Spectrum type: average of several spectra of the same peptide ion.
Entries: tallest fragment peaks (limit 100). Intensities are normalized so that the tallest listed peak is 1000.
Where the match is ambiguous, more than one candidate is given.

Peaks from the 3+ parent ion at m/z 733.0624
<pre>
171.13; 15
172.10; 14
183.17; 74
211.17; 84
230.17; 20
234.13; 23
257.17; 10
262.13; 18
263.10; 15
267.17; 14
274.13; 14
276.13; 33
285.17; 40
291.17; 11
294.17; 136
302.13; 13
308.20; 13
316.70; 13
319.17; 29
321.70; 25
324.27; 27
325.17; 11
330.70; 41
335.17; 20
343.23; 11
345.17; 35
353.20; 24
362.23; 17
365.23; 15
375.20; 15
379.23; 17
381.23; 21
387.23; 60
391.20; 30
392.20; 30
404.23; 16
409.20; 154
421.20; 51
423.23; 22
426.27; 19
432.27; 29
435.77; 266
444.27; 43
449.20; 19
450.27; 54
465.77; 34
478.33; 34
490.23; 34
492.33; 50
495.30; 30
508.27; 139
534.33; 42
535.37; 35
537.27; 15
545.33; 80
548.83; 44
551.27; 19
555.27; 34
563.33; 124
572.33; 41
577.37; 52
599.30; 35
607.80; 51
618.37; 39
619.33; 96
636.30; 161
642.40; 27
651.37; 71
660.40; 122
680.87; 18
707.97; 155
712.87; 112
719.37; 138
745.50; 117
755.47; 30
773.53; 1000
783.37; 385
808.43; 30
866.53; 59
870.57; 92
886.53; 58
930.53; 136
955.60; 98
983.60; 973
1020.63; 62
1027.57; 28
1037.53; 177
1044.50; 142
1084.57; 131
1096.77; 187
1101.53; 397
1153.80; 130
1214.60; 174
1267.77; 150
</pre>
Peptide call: LPPGPTPLPIIGNFFQVDM[+15.9949]K (fairly confident); PLPGPTPLPIIGNFFQVDM[+15.9949]K (doubtful)
The order of two neighbouring residues is in doubt.
Mods: oxidation on M19
Molecular formula: C104H161N23O27S
Calculated monoisotopic mass: 2196.1653 Da
Organism: Rattus norvegicus
Order not shown by the fragments: L1-P2, P5-T6, M19-K20
What each peak is for the leading candidate: 294.17 = y(2) +M[+15.9949]K; 409.20 = y(3) +D; 508.27 = y(4) +V; 636.30 = y(5) +Q; 783.37 = y(6) +F; 930.53 = y(7) +F; 465.77 = y(7) 2+; 1044.50 = y(8) +N; 1101.53 = y(9) +G; 1214.60 = y(10) +I; 607.80 = y(10) 2+; 712.87 = y(12) 2+ +PI; 211.17 = b(2) +LP; 308.20 = b(3) +P; 365.23 = b(4) +G; 563.33 = b(6) +PT; 660.40 = b(7) +P; 773.53 = b(8) +L; 870.57 = b(9) +P; 435.77 = b(9) 2+; 983.60 = b(10) +I; 492.33 = b(10) 2+; 1096.77 = b(11) +I; 548.83 = b(11) 2+; 1153.80 = b(12) +G; 577.37 = b(12) 2+; 1267.77 = b(13) +N; 707.97 = b(14) 2+ +F; 276.13 = y(2)-H2O; 391.20 = y(3)-H2O; 490.23 = y(4)-H2O; 618.37 = y(5)-H2O; 619.33 = y(5)-NH3; 1027.57 = y(8)-NH3; 1084.57 = y(9)-NH3; 444.27 = b(5)-H2O; 545.33 = b(6)-H2O; 642.40 = b(7)-H2O; 755.47 = b(8)-H2O; 745.50 = a(8); 955.60 = a(10)

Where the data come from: Sampled organism(s): Rattus norvegicus. Which fragmentation method? CID. The fragment scans are low resolution (about ±0.5 m/z).